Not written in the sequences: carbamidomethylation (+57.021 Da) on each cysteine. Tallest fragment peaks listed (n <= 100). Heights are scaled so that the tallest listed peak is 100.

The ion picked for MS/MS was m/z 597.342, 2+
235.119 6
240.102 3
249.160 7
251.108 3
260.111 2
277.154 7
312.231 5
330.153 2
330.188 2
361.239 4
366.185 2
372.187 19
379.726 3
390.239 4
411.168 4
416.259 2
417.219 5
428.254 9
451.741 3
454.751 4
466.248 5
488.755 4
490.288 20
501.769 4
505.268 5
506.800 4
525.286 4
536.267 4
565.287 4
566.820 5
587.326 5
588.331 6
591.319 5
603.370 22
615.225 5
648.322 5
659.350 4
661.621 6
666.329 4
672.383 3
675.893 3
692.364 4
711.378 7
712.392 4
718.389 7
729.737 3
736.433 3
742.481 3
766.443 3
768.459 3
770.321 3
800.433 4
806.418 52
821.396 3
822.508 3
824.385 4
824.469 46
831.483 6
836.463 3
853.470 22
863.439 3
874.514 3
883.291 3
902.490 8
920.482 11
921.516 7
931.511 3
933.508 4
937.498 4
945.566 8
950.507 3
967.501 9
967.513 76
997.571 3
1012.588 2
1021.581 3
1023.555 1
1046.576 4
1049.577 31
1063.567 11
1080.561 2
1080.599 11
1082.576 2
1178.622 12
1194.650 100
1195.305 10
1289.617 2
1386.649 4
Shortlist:
* LLNSYLEK(hib)K 0.80
* LLNSYLEKK(hib) 0.05
The site of the modification is ambiguous.
Protein: Thymidylate kinase (Dtymk, P97930)
Position in protein: 52-60
Fragment matches, assuming the first: y2 = 361.24; b4 = 428.25; y3 = 490.29; precursor-H2O++ = 588.33; b5 = 591.32; y4 = 603.37; y5 = 766.44; y6 = 853.47; y7 = 967.51; y8-NH3 = 1063.57; y8 = 1080.60

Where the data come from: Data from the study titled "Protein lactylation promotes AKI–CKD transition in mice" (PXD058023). The sample was obtained from Mus musculus. Sample details: material: kidney. Protease: trypsin. The peptides were measured on timsTOF Pro. Multiply charged fragments may be listed at their singly charged m/z, since the data were charge-deconvoluted.